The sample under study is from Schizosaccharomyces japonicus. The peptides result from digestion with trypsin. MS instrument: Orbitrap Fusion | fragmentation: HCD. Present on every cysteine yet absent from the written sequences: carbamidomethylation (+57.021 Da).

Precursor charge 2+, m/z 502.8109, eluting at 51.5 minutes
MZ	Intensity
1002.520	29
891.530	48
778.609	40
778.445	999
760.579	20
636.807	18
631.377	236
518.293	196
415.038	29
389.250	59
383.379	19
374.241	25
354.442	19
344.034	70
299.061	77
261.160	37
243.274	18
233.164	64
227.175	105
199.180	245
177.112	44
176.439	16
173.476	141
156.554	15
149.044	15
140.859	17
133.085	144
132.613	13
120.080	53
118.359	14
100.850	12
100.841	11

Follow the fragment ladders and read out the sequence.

A precursor at m/z 502.8109 with charge 2+ means a neutral mass of 1003.607 Da.

For the y series, read from the C-terminus and start from water plus a proton (19.018):
y? 389.250: +370.232 = a gap (residues unknown)
y? 518.293: +129.043 = E
y? 631.377: +113.084 = L/I
y? 778.445: +147.068 = F
y? 891.530: +113.085 = L/I
Remainder from the last y ion to MH+: 113.08 = L/I

b ladder from the N-terminus, baseline proton = 1.007:
b2 227.175: +226.168 = possibly L/I + L/I
b3 374.241: +147.066 = F

So far the sequence reads LLFLE<370.232>, with masses in place of the unread parts. Any L could be I.

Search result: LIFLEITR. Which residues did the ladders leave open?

The gap of 370.232 is ITR, calculated 370.233.
The peptide's calculated mass is 1003.607 Da.

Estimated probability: 99%
Matched peaks: 389.250 = y3 | 518.293 = y4 | 631.377 = y5 | 778.445 = y6 | 891.530 = y7 | 227.175 = b2 | 374.241 = b3 | 199.180 = a2 | 233.164 = internal IF-CO | 261.160 = internal IF | 120.080 = immonium F